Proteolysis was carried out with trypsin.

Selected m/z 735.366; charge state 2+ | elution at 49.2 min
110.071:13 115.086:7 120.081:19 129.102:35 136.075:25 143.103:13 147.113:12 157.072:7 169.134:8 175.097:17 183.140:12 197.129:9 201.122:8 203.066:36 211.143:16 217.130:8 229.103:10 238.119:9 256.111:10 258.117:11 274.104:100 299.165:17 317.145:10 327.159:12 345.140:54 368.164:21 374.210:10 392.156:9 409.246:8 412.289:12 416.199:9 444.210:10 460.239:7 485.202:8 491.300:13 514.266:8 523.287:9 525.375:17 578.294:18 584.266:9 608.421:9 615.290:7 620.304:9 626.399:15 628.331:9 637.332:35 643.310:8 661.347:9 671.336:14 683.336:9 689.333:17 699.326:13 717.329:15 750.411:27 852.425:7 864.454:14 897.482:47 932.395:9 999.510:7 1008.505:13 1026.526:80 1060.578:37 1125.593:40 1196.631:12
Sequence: SDAAVEFINNYVK
ID confidence: 99%
Modifications: none
Formula: C66H100N16O22
Measured neutral mass: 1468.717 Da
Termini: one end was not made by the enzyme
Peak annotations: 120.081 is Imm-F, 129.102 is y_1-H2O, 136.075 is Imm-Y, 147.113 is y_1, 203.066 is b_2, 274.104 is b_3, 317.145 is a_4, 345.140 is b_4, 392.156 is int NNY, 409.246 is y_3, 444.210 is b_5, 523.287 is y_4, 620.304 is y_5-NH3, 637.332 is y_5, 683.336 is y_12-NH3^2, 750.411 is y_6, 897.482 is y_7, 1008.505 is y_8-H2O, 1026.526 is y_8, 1125.593 is y_9, 1196.631 is y_10